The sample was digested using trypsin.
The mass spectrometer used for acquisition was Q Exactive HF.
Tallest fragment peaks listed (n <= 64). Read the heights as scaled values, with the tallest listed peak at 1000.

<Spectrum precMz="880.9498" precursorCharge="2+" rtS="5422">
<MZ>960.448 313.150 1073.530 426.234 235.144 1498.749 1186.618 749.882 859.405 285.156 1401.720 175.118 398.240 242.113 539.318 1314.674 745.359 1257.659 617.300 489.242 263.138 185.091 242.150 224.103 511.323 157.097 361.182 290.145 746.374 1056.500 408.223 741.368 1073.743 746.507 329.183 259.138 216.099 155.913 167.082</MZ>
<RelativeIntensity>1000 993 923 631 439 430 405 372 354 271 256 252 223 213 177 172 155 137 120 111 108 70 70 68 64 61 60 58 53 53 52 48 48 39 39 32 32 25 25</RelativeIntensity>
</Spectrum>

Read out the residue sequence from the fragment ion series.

Neutral mass 1759.885 Da (precursor m/z 880.9498, 2+).

Starting from water plus a proton (19.018), the y series reads from the C-terminus:
y1 175.118: +156.100 = R
y2 290.145: +115.027 = D
y3 361.182: +71.037 = A
y4 489.242: +128.060 = Q
y5 617.300: +128.058 = Q
y6 745.359: +128.059 = Q
y7 859.405: +114.046 = N
y8 960.448: +101.043 = T
y9 1073.530: +113.082 = L/I
y10 1186.618: +113.088 = L/I
y11 1257.659: +71.041 = A
y12 1314.674: +57.015 = G
y13 1401.720: +87.046 = S
The last y ion falls 359.17 short of MH+, which corresponds to an unassigned stretch

Partial sequence: <359.17>SGALLTNQQQADR. Read L as L or I.

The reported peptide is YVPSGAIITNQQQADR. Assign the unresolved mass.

Gap 359.17 -> YVP (359.185)
The peptide's calculated mass is 1759.885 Da.

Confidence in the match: almost certain
Peak assignments:
- 157.097: int. PS-CO
- 167.082: int. PS-H2O
- 175.118: y1
- 185.091: int. PS
- 216.099: int. TN
- 224.103: int. PSG-H2O
- 235.144: a2
- 242.113: int. PSG
- 242.150: int. GAI
- 263.138: b2
- 290.145: y2
- 313.150: int. PSGA
- 329.183: int. ITN
- 361.182: y3
- 426.234: int. PSGAI
- 489.242: y4
- 539.318: int. PSGAII
- 617.300: y5
- 741.368: y14-NH3++
- 745.359: y6
- 749.882: y14++
- 859.405: y7
- 960.448: y8
- 1056.500: y9-NH3
- 1073.530: y9
- 1186.618: y10
- 1257.659: y11
- 1314.674: y12
- 1401.720: y13
- 1498.749: y14